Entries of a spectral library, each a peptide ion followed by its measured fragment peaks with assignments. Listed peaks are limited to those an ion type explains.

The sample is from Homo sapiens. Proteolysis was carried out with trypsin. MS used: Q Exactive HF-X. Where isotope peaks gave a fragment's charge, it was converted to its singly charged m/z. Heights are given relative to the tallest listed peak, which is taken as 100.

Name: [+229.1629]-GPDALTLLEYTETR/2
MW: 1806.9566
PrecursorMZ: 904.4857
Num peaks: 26
102.055 5 immonium E
136.076 11 immonium Y
158.092 6 y1-NH3
175.119 19 y1
213.087 5 internal PD
230.170 69 tag ion
259.140 6 y2-NH3
276.167 28 y2
287.191 14 b1
499.271 45 b3
570.308 11 b4
669.320 12 y5
683.392 8 b5
766.430 5 b6-H2O
784.441 12 b6
879.514 9 b7-H2O
895.476 5 precursor-H2O^2
897.524 11 b7
1010.610 8 b8
1024.528 5 y8
1125.579 8 y9
1139.650 11 b9
1238.663 5 y10
1309.698 26 y11
1521.782 6 y13
1807.954 100 precursor
Certainty: very high

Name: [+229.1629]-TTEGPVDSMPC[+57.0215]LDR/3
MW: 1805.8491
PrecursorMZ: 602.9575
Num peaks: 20
104.053 19 immonium M
175.119 46 y1
230.170 61 tag ion
258.091 16 internal PC[+57.0215]
312.155 9 internal PVD
331.217 8 b1
432.265 8 b2
561.308 22 b3
563.260 13 y4
600.319 12 b4-H2O
618.330 100 b4
660.313 96 y5
715.382 11 b5
786.456 17 a6
814.452 9 b6
878.385 13 y7
929.479 16 b7
993.410 14 y8
998.499 12 b8-H2O
1016.510 7 b8
Certainty: very high

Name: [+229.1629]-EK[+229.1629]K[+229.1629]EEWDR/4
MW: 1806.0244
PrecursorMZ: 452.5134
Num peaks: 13
112.087 3 immonium R-NH3
158.092 3 y1-NH3
159.092 3 immonium W
175.119 27 y1
230.170 13 tag ion
359.212 3 b1
476.225 2 y3
1202.770 2 b4
1303.817 2 a5
1331.813 7 b5
1448.825 2 y7
1632.922 14 b7
1807.030 100 precursor
Certainty: very high

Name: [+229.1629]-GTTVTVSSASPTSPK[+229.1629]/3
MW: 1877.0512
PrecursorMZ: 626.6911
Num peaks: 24
171.113 9 internal PT-CO
181.097 10 internal PT-H2O
199.108 13 internal PT
230.170 36 tag ion
237.168 13 y2^2
376.276 27 y1
473.328 100 y2
489.287 14 b3
560.361 46 y3
588.356 40 b4
661.408 28 y4
671.393 45 b5-H2O
689.403 60 b5
758.461 91 y5
770.461 57 b6-H2O
788.472 27 b6
845.494 17 y6
857.493 9 b7-H2O
875.504 15 b7
944.526 14 b8-H2O
962.536 10 b8
1015.562 8 b9-H2O
1033.573 9 b9
1120.605 13 b10
Certainty: very high

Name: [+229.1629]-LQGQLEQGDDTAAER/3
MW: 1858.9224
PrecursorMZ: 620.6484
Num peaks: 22
101.071 12 immonium Q
102.055 17 immonium E
175.119 34 y1
186.087 8 internal QG
230.170 42 tag ion
243.134 13 internal LE
343.254 27 b1
375.198 11 y3
446.235 13 y4
471.313 33 b2
528.334 30 b3
547.283 35 y5
628.398 23 a4
656.393 100 b4
662.310 21 y6
769.477 26 b5
777.337 9 y7
834.358 39 y8
898.520 14 b6
944.406 12 y9-H2O
945.391 17 y9-NH3
962.417 15 y9
Certainty: very high